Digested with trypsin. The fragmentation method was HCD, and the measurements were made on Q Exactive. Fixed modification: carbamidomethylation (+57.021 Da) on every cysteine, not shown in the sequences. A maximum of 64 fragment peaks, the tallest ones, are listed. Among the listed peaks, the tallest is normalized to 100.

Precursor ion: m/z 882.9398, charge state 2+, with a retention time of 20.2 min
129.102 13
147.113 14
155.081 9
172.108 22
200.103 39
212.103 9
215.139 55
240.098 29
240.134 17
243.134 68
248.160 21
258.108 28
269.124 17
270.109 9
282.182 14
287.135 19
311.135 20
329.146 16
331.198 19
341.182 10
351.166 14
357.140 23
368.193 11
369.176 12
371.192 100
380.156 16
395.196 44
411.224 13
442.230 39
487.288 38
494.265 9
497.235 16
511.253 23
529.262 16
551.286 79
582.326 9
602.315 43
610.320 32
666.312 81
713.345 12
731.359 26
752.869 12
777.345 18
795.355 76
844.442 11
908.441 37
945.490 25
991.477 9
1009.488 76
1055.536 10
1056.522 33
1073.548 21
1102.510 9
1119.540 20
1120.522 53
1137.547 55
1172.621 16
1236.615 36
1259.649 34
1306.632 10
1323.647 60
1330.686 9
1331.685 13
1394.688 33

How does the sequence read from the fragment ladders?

The precursor's neutral mass is 1763.865 Da, given m/z 882.9398 and charge 2+.

In the y series, reading runs from the C-terminus and begins at water plus a proton (19.018):
y1 147.113: +128.095 = K
y2 248.160: +101.047 = T
y3 395.196: +147.036 = M(+15.99)
y4 494.265: +99.069 = V
y5 551.286: +57.021 = G
y6 666.312: +115.026 = tentatively D
y7 795.355: +129.043 = E
y8 908.441: +113.086 = L/I
y9 1009.488: +101.047 = T
y10 1137.547: +128.059 = Q
y11 1236.615: +99.068 = V
y12 1323.647: +87.032 = S
y13 1394.688: +71.041 = A
From: last y ion; to: whole peptide (MH+); difference: 370.18 = a gap that this step does not resolve

With a proton (1.007) as the starting point, the b ladder from the N-terminus reads:
b2 243.134: +242.127 = a gap (could be E + L/I, or K + N, in either order)
b3 371.192: +128.058 = Q
b4 442.230: +71.038 = A
b5 529.262: +87.032 = S

These steps get as far as (242.127 Da)QASVQTLE(115.026 Da)GVM(ox)TK, leaving the gaps open. Any L could be I.

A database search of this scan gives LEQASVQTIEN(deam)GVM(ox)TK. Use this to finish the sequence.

242.127 = LE (calculated 242.127)
115.026 = N(deam) (calculated 115.027)
Peptide mass: 1763.861 Da (calculated).

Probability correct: 0.99
Assignments: y1-H2O+ 129.102 | y1+ 147.113 | internal-QA-CO 172.108 | internal-QA 200.103 | a2+ 215.139 | internal-EQ-H2O 240.098 | b2+ 243.134 | y2+ 248.160 | internal-EQ 258.108 | internal-QAS-H2O 269.124 | internal-QAS 287.135 | internal-EQA-H2O 311.135 | internal-EQA 329.146 | y3-CH4SO+ 331.198 | b3+ 371.192 | y3+ 395.196 | b4+ 442.230 | y5-CH4SO+ 487.288 | y4+ 494.265 | b5-H2O+ 511.253 | b5+ 529.262 | y5+ 551.286 | y6-CH4SO+ 602.315 | b6-H2O+ 610.320 | y6+ 666.312 | y7-CH4SO+ 731.359 | y14-H2O++ 752.869 | y7-H2O+ 777.345 | y7+ 795.355 | y8-CH4SO+ 844.442 | y8+ 908.441 | y9-CH4SO+ 945.490 | y9-H2O+ 991.477 | y9+ 1009.488 | y10-CH4SO+ 1073.548 | y10-H2O+ 1119.540 | y10-NH3+ 1120.522 | y10+ 1137.547 | y11-CH4SO+ 1172.621 | y11+ 1236.615 | y12-CH4SO+ 1259.649 | y12-NH3+ 1306.632 | y12+ 1323.647 | y13-CH4SO+ 1330.686 | y13-CH4SO+ isotope 1331.685 | y13+ 1394.688